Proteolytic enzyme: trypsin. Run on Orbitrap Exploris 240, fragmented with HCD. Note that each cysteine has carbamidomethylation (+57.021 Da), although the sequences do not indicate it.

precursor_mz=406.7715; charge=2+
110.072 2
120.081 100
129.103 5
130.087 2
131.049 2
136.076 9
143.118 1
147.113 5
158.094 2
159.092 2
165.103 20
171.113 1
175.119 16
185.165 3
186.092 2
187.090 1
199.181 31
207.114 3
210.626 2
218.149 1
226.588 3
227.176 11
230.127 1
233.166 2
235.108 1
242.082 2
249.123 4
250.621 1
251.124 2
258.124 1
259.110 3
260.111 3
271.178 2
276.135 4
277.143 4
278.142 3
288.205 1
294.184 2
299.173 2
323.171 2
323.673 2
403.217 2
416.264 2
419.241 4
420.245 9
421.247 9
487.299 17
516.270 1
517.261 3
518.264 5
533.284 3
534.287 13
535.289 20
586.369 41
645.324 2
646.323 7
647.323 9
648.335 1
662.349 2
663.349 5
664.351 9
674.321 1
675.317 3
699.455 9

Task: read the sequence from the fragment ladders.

Since the precursor at m/z 406.7715 has charge 2+, its neutral mass is 811.528 Da.

The y ions, taken from the C-terminus, build up from water plus a proton (19.018):
y1 175.119: +156.101 = R
y2 288.205: +113.086 = L/I
y3 416.264: +128.059 = Q
y4 487.299: +71.035 = A
y5 586.369: +99.070 = V
y6 699.455: +113.086 = L/I
Last y ion to whole peptide (MH+): 113.08 = L/I

The matching peptide is LLVAQIR; 811.528 Da is its calculated mass. Note that the steps do not separate L from I.

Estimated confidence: near certain, 99%
Interpreted peaks:
158.094  y1-NH3
175.119  y1
199.181  a2
227.176  b2
271.178  y2-NH3
288.205  y2
299.173  internal VAQ
416.264  y3
487.299  y4
586.369  y5
699.455  y6